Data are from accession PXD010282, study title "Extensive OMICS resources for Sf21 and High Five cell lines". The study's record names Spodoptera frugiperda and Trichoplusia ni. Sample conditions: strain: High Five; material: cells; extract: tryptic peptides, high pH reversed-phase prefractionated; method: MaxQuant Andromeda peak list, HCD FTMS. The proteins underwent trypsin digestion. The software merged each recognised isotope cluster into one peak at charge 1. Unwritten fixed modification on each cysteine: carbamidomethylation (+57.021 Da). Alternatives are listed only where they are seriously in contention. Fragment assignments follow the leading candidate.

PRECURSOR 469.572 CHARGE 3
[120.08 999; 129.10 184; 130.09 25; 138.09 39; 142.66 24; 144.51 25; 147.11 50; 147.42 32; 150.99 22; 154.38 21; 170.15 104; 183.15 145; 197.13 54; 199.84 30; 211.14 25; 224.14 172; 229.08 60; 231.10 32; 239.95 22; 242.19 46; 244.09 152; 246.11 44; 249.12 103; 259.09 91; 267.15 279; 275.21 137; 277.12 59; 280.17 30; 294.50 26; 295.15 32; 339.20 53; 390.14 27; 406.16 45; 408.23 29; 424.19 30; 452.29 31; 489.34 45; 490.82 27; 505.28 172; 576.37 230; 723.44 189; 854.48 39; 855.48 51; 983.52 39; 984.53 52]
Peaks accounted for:
y1+ +K	147.11
y2+ +K	275.21
y4+ +TI	489.34
y5+ +S	576.37
y6+ +F	723.44
y7+ +M	854.48
y8+ +E	983.52
b2+ +FF	295.15
b3+ +E	424.19
y1-H2O+	129.10
y1-NH3+	130.09
a2+	267.15
EE-CO internal	231.10
IK internal	242.19
FE-CO internal	249.12
EE internal	259.09
FE internal	277.12
EEM internal	390.14
FEE internal	406.16
immonium F	120.08
Match: FFEEMFSTIKK, probability 99%
Explained intensity: 65% | Bond coverage: 8 of 10 | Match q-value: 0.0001 | Stretches of unproven order: T8-I9